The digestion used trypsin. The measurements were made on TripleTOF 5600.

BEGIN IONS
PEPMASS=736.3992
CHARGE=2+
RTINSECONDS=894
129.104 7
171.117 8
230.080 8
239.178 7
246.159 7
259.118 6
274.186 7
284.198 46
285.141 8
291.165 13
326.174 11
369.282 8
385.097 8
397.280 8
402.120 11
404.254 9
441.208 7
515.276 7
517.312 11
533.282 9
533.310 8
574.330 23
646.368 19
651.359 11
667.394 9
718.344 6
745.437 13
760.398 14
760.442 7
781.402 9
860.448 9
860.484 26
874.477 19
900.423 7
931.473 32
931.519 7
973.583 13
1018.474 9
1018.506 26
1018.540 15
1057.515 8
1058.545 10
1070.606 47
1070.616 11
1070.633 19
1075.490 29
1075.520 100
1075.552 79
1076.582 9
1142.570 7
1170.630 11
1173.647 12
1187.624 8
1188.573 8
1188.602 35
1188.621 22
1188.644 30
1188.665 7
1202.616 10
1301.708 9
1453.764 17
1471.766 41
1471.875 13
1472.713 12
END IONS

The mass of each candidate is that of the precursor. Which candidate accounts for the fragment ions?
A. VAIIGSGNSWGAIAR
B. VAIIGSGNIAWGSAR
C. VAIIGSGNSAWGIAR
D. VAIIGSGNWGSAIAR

VAIIGSGNWGSAIAR, option D. Compare the matched b and y ions: 10 for A, 10 for B, 10 for C and 12 for D.

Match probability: 0.90
Peak labels:
* 1075.520 = y11
* 284.198 = b3
* 931.473 = y9
* 1018.506 = y10
* 574.330 = y6
* 1188.621 = y12
* 760.398 = y7
* 517.312 = y5
* 651.359 = y13^2
* 1301.708 = y13
* 1057.515 = y11-H2O
* 397.280 = b4
* 246.159 = y2